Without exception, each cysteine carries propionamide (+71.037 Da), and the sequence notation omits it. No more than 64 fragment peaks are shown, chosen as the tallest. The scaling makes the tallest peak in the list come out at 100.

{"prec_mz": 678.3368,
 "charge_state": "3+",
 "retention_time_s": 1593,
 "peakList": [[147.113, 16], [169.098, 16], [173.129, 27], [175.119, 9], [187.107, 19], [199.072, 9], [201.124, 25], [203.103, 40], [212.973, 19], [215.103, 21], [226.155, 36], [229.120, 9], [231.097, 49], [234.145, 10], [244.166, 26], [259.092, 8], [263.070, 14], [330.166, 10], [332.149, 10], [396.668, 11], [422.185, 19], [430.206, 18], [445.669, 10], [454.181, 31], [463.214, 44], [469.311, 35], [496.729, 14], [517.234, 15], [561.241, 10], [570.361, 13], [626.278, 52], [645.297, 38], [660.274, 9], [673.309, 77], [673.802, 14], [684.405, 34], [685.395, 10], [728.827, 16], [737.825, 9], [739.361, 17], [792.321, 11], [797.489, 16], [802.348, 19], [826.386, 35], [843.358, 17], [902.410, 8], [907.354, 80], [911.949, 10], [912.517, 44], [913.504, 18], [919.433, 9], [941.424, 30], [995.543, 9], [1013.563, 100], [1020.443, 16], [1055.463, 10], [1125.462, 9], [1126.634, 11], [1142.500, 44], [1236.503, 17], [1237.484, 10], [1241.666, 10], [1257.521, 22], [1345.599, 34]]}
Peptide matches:
- GRSESQM[Oxidation]DITDINTPKPK 99%
Modified residues: oxidation on M7
Elemental formula: C83H141N25O32S
Calculated monoisotopic mass: 2031.9895 Da
Mass error: -0.5 ppm
Explained intensity: 43%
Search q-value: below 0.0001
Source protein: Neprilysin (MME, E1BPL8)
Organism: Bos taurus
Precursor neutral mass: 2031.989 Da
Order taken from the database: G1-E4, P15-K16
Peak assignments:
147.113 y1
226.155 y2-18
244.166 y2
330.166 DIT internal
396.668 b7^2
430.206 b4
445.669 b8-17^2
454.181 b8^2
469.311 y4
517.234 b5
561.241 b10^2
570.361 y5
645.297 b6
684.405 y6
792.321 b7
797.489 y7
843.358 b8-64
907.354 b8
912.517 y8
995.543 y9-18
1013.563 y9
1020.443 b9
1126.634 y10
1236.503 b11
1241.666 y11

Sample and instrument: The sample was obtained from Bos taurus. Conditions of this sample: strain: German Holstein; material: kidney cortex and medulla; medium: total mixed ration, 15% crude protein. The protein sample was treated with trypsin for digestion. Measurements were performed with Q Exactive HF as the instrument.